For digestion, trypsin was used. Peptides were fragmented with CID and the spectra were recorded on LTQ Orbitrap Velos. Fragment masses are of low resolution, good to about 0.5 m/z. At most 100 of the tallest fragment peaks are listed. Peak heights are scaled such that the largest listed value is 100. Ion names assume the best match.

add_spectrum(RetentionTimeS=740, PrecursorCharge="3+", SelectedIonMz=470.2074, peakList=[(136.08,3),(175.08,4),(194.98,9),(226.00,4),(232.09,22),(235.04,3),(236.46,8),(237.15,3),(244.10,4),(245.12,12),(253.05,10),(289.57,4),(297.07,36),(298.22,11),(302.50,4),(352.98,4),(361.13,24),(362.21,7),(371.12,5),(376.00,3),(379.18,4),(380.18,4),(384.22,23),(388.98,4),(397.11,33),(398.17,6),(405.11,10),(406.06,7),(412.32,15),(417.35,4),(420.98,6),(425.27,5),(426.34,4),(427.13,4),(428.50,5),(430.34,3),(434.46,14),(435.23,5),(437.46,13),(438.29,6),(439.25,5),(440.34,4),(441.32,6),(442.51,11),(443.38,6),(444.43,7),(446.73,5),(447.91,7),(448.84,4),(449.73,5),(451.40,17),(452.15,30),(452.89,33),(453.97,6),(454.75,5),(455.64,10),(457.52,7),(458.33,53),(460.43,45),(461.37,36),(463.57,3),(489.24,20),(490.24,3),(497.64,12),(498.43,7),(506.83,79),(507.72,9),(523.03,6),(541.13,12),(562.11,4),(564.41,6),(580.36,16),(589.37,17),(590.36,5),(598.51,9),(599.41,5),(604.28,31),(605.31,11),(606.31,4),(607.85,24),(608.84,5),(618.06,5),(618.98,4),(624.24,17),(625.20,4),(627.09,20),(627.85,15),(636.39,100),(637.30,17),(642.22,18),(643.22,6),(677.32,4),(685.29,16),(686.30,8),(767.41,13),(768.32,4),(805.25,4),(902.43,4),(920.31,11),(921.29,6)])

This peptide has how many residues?
A total of 13 residues.

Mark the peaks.
636.39 [y12(2+)], 506.83 [y9(2+)], 460.43 [b9(2+)], 397.11 [b4], 604.28 [y5], 607.85 [y11(2+)], 361.13 [y3], 384.22 [y6(2+)], 232.09 [y2], 489.24 [y4], 642.22 [b7], 624.24 [b7-18], 589.37 [b11(2+)], 580.36 [b11-18(2+)], 412.32 [b12(3+)], 767.41 [y6], 541.13 [b6], 245.12 [y4(2+)], 920.31 [b9], 605.31 [y5 13C], 194.98 [b2], 362.21 [y3 13C], 921.29 [b9 13C], 643.22 [b7 13C], 398.17 [b4 13C], 805.25 [b8], 768.32 [y6 13C], 175.08 [y1], 625.20 [b7-18 13C], 136.08 [imm(Y)], 490.24 [y4 13C]

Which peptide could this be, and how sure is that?
HGSDSGTYDKEGR
Confidence: 99%

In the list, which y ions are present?
y1, y2, y3, y4, y5, y6, y9, y11 and y12.

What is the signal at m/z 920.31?
The ion at m/z 920.31 is b9, corresponding to the first 9 residues (HGSDSGTYD), charge 1+.